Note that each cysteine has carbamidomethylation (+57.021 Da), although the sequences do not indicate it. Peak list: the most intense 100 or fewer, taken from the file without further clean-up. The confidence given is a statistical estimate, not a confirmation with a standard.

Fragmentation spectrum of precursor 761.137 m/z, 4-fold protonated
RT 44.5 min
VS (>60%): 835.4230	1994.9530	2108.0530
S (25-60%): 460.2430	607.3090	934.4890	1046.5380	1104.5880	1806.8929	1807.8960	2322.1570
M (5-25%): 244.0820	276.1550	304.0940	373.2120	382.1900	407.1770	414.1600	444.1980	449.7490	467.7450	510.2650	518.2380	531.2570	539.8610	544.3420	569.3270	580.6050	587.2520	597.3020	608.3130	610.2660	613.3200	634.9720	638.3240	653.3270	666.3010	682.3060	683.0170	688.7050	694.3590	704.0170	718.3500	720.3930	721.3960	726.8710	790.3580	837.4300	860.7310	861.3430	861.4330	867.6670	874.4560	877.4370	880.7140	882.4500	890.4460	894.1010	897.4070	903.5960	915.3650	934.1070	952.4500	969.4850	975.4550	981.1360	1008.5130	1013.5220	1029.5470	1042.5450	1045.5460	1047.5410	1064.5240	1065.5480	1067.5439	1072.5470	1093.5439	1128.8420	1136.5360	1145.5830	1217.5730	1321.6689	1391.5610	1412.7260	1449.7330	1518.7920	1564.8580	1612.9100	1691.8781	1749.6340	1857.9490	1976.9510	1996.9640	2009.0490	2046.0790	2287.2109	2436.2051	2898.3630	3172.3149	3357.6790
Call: FRIEDGFSLKEQLQDMGLVDLFSPEK (very high)
Calculated monoisotopic mass: 3040.5216 Da | Share of listed intensity explained: 57% | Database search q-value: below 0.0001 | From protein: Antithrombin-III (SERPINC1, P01008) | Residues: 355-380
Ion assignments:
276.16: y(2)
373.21: y(3)
460.24: y(4)
607.31: y(5)
720.39: y(6)
835.42: y(7)
934.49: y(8)
467.75: y(8)++
1104.59: y(10)
1045.55: y(18)++
718.35: b(6)
952.45: b(8)
1065.55: b(9)
1691.88: b(14)
1806.89: b(15)
969.49: b(16)++
1994.95: b(17)
2108.05: b(18)
2322.16: b(20)
861.43: b(22)+++
890.45: b(23)+++
1029.55: y(9)-H2O
653.33: b(11)-NH3++
837.43: b(14)-H2O++
1976.95: b(17)-H2O
304.09: int(DMG)
608.31: y(5) 13C
721.40: y(6) 13C
1807.90: b(15) 13C

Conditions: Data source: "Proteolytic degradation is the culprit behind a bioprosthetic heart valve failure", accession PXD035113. Origin (species): Homo sapiens. Leaflet tissue homogenised in T-PER with protease inhibitors, acetone precipitation, urea, DTT/iodoacetamide, trypsin digestion, C18 ZipTip desalting; nanoUHPLC C18 (Bruker Fifteen column), timsTOF Pro DDA-PASEF, positive mode. Protease used: trypsin.